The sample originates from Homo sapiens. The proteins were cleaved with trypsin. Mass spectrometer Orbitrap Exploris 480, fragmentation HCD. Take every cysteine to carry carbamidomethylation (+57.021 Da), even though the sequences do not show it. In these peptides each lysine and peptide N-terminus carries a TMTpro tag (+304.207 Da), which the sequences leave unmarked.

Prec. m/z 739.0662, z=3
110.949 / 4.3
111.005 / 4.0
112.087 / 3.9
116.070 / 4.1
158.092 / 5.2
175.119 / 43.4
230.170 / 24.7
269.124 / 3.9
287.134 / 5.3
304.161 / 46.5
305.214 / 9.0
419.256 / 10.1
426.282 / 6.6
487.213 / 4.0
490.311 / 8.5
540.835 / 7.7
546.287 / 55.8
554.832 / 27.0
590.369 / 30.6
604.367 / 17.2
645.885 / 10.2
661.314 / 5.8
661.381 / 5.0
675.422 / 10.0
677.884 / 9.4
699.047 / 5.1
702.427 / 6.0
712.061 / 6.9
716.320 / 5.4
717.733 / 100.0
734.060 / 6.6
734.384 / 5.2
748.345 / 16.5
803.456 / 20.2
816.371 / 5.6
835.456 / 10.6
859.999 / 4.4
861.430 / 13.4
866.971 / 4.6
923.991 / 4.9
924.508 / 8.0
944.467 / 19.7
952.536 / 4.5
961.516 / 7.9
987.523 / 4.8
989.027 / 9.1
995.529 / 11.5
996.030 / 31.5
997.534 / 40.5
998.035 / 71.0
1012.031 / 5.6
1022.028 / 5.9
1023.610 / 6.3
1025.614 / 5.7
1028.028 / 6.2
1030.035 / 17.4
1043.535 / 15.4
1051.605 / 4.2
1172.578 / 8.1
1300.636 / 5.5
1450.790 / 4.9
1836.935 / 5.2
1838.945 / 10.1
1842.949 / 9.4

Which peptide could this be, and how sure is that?
NKQEVM[Oxidation]ISDLEER
Chance of being right: 99%

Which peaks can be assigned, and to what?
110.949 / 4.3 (n/a)
111.005 / 4.0 (n/a)
112.087 / 3.9 (immonium R-NH3)
116.070 / 4.1 (n/a)
158.092 / 5.2 (y_1-NH3)
175.119 / 43.4 (y_1)
230.170 / 24.7 (n/a)
269.124 / 3.9 (n/a)
287.134 / 5.3 (y_2-NH3)
304.161 / 46.5 (y_2)
305.214 / 9.0 (tag ion)
419.256 / 10.1 (b_1)
426.282 / 6.6 (b_2++)
487.213 / 4.0 (n/a)
490.311 / 8.5 (b_3++)
540.835 / 7.7 (n/a)
546.287 / 55.8 (y_4)
554.832 / 27.0 (b_4++)
590.369 / 30.6 (n/a)
604.367 / 17.2 (b_5++)
645.885 / 10.2 (n/a)
661.314 / 5.8 (y_5)
661.381 / 5.0 (n/a)
675.422 / 10.0 (n/a)
677.884 / 9.4 (b_6++)
699.047 / 5.1 (n/a)
702.427 / 6.0 (n/a)
712.061 / 6.9 (n/a)
716.320 / 5.4 (n/a)
717.733 / 100.0 (prec-CH4SO+++)
734.060 / 6.6 (n/a)
734.384 / 5.2 (n/a)
748.345 / 16.5 (y_6)
803.456 / 20.2 (n/a)
816.371 / 5.6 (n/a)
835.456 / 10.6 (b_9++)
859.999 / 4.4 (n/a)
861.430 / 13.4 (y_7)
866.971 / 4.6 (n/a)
923.991 / 4.9 (n/a)
924.508 / 8.0 (n/a)
944.467 / 19.7 (y_8-CH4SO)
952.536 / 4.5 (n/a)
961.516 / 7.9 (n/a)
987.523 / 4.8 (n/a)
989.027 / 9.1 (n/a)
995.529 / 11.5 (n/a)
996.030 / 31.5 (n/a)
997.534 / 40.5 (n/a)
998.035 / 71.0 (n/a)
1012.031 / 5.6 (b_12-H2O++)
1022.028 / 5.9 (n/a)
1023.610 / 6.3 (n/a)
1025.614 / 5.7 (n/a)
1028.028 / 6.2 (n/a)
1030.035 / 17.4 (n/a)
1043.535 / 15.4 (y_9-CH4SO)
1051.605 / 4.2 (n/a)
1172.578 / 8.1 (y_10-CH4SO)
1300.636 / 5.5 (y_11-CH4SO)
1450.790 / 4.9 (n/a)
1836.935 / 5.2 (n/a)
1838.945 / 10.1 (n/a)
1842.949 / 9.4 (n/a)

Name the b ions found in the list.
b1, b2, b3, b4, b5, b6 and b9.

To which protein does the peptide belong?
Myosin-10 (MYH10, P35580), residues 1030 to 1042.

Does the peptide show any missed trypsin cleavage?
1; cleavage was missed after K2.

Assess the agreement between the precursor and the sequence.
The theoretical m/z is 739.0677, which gives an error of -2.0 ppm.